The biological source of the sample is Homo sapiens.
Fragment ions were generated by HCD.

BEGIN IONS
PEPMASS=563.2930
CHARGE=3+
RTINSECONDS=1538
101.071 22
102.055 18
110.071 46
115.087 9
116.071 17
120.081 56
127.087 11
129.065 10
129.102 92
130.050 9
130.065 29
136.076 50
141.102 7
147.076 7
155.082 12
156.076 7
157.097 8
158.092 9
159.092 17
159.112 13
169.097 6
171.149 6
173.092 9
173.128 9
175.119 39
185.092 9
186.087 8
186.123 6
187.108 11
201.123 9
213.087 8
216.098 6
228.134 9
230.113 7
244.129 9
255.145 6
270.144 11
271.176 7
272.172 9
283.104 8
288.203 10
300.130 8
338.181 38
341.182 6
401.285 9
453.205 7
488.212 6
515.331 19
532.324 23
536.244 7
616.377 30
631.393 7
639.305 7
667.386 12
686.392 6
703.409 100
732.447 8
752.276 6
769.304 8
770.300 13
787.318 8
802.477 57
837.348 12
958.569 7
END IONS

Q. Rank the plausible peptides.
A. NGQEETAGVVSTNLIR
Chance of being right: 0.99

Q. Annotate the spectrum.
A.
* 175.119 = y1
* 288.203 = y2
* 401.285 = y3
* 515.331 = y4
* 616.377 = y5
* 703.409 = y6
* 802.477 = y7
* 958.569 = y9
* 300.130 = b3
* 787.318 = b8
* 158.092 = y1-NH3
* 271.176 = y2-NH3
* 283.104 = b3-NH3
* 769.304 = b8-H2O
* 770.300 = b8-NH3
* 228.134 = internal-AGV
* 230.113 = internal-TAG
* 101.071 = immonium Q
* 102.055 = immonium E

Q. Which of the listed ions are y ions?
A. y1, y2, y3, y4, y5, y6, y7 and y9.

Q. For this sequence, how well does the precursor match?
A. Expected m/z 563.2918; deviation +2.1 ppm.

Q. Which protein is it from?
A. HLA class II histocompatibility antigen, DP beta 1 chain (HLA-DPB1, P04440), residues 161 to 176.

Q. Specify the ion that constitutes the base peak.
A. That peak, m/z 703.409, is y6: the last 6 residues (STNLIR), charge 1+.